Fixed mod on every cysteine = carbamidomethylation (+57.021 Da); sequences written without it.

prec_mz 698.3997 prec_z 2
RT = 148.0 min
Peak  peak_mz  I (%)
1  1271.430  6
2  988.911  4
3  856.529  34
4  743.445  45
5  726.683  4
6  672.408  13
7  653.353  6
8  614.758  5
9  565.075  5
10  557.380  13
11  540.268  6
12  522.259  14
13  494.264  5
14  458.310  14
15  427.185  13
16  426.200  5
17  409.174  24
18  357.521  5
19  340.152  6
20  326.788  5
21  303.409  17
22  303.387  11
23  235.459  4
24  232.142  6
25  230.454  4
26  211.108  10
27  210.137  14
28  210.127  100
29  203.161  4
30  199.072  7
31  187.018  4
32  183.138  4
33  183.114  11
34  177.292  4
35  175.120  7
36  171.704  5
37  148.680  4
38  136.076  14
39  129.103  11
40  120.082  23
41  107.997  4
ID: [Gln->pyro-Glu]-QVESLIADVLLGR
Est. probability: 99%
Molecular formula: C62H106N16O20 | Theoretical neutral mass: 1394.7769 Da | Error: +5.7 ppm | Intensity explained: 44% | Bonds covered: 10 of 12 | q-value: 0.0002 | Measured neutral mass: 1394.785 Da | Residues whose order the peaks leave open: Q1-V2
Annotated peaks: 175.120 is y1, 183.114 is a2, 211.108 is b2, 232.142 is y2, 340.152 is b3, 409.174 is b4-H2O, 427.185 is b4, 458.310 is y4, 522.259 is b5-H2O, 540.268 is b5, 557.380 is y5, 653.353 is b6, 672.408 is y6, 743.445 is y7, 856.529 is y8

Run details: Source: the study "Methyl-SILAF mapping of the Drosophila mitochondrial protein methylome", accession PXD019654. Source organism: Drosophila melanogaster. The study maps mitochondrial protein methylation in Drosophila larvae using stable isotope labelling of amino acids in flies (methyl-SILAF) on holidic food. These runs appear to test whether folate species contribute methyl groups to proteins: larvae were fed heavy-labelled serine and total lysates were compared with a background run. The sample was digested using trypsin. The technique used to fragment the peptides was HCD.